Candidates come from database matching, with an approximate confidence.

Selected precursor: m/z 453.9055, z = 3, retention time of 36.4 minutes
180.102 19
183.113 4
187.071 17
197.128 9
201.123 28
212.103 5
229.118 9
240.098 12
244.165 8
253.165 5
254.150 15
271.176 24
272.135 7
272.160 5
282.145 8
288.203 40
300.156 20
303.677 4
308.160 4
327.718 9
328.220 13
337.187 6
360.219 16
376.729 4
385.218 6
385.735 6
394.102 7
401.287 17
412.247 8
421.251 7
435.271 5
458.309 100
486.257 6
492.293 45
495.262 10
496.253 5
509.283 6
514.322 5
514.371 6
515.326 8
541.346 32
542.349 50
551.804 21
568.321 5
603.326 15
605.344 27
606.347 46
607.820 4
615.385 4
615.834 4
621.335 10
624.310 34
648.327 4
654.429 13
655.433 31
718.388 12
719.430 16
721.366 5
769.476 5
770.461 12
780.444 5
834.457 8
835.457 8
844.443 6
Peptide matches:
#1 EQLRDPEGFLR: 99%
Mass error: +0.3 ppm | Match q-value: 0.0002 | Protein match: Membrane protein, putative (CT2004, Q8KAZ4) | Residues: 101-111 | Measured neutral mass: 1358.695 Da | Stretches of unproven order: R4-D5, L10-R11
Ions assigned:
180.102 19 ?
183.113 4 ?
187.071 17 ?
197.128 9 ?
201.123 28 ?
212.103 5 ?
229.118 9 ?
240.098 12 b2-H2O
244.165 8 ?
253.165 5 ?
254.150 15 ?
271.176 24 y2-NH3
272.135 7 ?
272.160 5 ?
282.145 8 ?
288.203 40 y2
300.156 20 ?
303.677 4 ?
308.160 4 ?
327.718 9 ?
328.220 13 ?
337.187 6 ?
360.219 16 ?
376.729 4 ?
385.218 6 internal-LRD
385.735 6 ?
394.102 7 ?
401.287 17 ?
412.247 8 ?
421.251 7 ?
435.271 5 y3
458.309 100 ?
486.257 6 y8-H2O^2
492.293 45 y4
495.262 10 y8^2
496.253 5 ?
509.283 6 b4-H2O
514.322 5 ?
514.371 6 ?
515.326 8 ?
541.346 32 ?
542.349 50 ?
551.804 21 y9^2
568.321 5 ?
603.326 15 y5-H2O
605.344 27 ?
606.347 46 ?
607.820 4 ?
615.385 4 ?
615.834 4 y10^2
621.335 10 y5
624.310 34 b5-H2O
648.327 4 ?
654.429 13 ?
655.433 31 ?
718.388 12 y6
719.430 16 ?
721.366 5 b6-H2O
769.476 5 ?
770.461 12 ?
780.444 5 ?
834.457 8 ?
835.457 8 ?
844.443 6 ?
Probable second peptide in the scan: ADLM[Oxidation]GIIR (2+, m/z 452.75): 187.071 is b2, 300.156 is b3, 401.287 is y3, 458.309 is y4, 605.344 is y5

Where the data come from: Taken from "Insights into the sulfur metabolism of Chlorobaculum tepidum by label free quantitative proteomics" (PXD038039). Source organism: Chlorobaculum tepidum TLS. Proteins were cut into peptides with trypsin. MS2 fragmentation method: HCD.